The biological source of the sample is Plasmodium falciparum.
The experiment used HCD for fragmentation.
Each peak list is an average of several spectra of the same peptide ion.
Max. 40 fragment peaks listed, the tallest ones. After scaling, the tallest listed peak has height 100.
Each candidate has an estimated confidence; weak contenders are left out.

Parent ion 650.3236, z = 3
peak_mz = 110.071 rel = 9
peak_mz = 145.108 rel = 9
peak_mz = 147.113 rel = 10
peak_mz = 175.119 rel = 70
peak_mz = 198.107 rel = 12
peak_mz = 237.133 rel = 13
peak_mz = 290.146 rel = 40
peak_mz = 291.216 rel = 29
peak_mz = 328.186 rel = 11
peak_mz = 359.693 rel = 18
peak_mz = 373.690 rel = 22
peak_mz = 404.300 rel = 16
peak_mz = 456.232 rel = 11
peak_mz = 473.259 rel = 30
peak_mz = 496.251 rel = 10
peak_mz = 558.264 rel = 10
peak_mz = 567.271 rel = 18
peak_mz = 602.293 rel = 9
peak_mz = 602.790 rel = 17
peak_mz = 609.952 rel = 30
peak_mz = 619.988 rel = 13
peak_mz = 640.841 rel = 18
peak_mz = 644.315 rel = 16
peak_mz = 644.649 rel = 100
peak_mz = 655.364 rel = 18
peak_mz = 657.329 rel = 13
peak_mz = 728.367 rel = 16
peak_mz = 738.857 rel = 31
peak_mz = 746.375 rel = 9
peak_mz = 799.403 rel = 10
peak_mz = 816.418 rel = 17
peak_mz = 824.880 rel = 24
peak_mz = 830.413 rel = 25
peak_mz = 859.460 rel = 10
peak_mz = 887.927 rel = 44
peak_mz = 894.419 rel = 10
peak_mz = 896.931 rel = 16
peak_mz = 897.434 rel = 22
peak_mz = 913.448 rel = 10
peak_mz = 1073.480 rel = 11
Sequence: (itraq4)-RGDIC(cam)IC(cam)NAAVREDR
Posterior probability: 0.99
PTMs: an iTRAQ 4-plex tag on the N-terminus, carbamidomethylation on C5 and carbamidomethylation on C7
Formula: C74[13C]3H133N28[15N]O26S2
Calculated mass: 1947.9489 Da
Intensity explained: 68%
Stretches of unproven order: G2-D3, I4-C5, C7-N8, A10-E13
Fragment assignments:
peak_mz = 110.071 rel = 9 ann = unassigned
peak_mz = 145.108 rel = 9 ann = cleaved tag
peak_mz = 147.113 rel = 10 ann = unassigned
peak_mz = 175.119 rel = 70 ann = y1
peak_mz = 198.107 rel = 12 ann = unassigned
peak_mz = 237.133 rel = 13 ann = b3++
peak_mz = 290.146 rel = 40 ann = y2
peak_mz = 291.216 rel = 29 ann = unassigned
peak_mz = 328.186 rel = 11 ann = unassigned
peak_mz = 359.693 rel = 18 ann = unassigned
peak_mz = 373.690 rel = 22 ann = b5++
peak_mz = 404.300 rel = 16 ann = unassigned
peak_mz = 456.232 rel = 11 ann = b3-NH3
peak_mz = 473.259 rel = 30 ann = b3
peak_mz = 496.251 rel = 10 ann = unassigned
peak_mz = 558.264 rel = 10 ann = y4-NH3
peak_mz = 567.271 rel = 18 ann = b8++
peak_mz = 602.293 rel = 9 ann = unassigned
peak_mz = 602.790 rel = 17 ann = b9++
peak_mz = 609.952 rel = 30 ann = unassigned
peak_mz = 619.988 rel = 13 ann = unassigned
peak_mz = 640.841 rel = 18 ann = unassigned
peak_mz = 644.315 rel = 16 ann = precursor-H2O+++
peak_mz = 644.649 rel = 100 ann = precursor-NH3+++
peak_mz = 655.364 rel = 18 ann = unassigned
peak_mz = 657.329 rel = 13 ann = y5-NH3
peak_mz = 728.367 rel = 16 ann = b5-H2O
peak_mz = 738.857 rel = 31 ann = y12++
peak_mz = 746.375 rel = 9 ann = b5
peak_mz = 799.403 rel = 10 ann = y7-NH3
peak_mz = 816.418 rel = 17 ann = unassigned
peak_mz = 824.880 rel = 24 ann = y14++
peak_mz = 830.413 rel = 25 ann = b13++
peak_mz = 859.460 rel = 10 ann = b6
peak_mz = 887.927 rel = 44 ann = b14++
peak_mz = 894.419 rel = 10 ann = unassigned
peak_mz = 896.931 rel = 16 ann = unassigned
peak_mz = 897.434 rel = 22 ann = unassigned
peak_mz = 913.448 rel = 10 ann = y8-NH3
peak_mz = 1073.480 rel = 11 ann = y9-NH3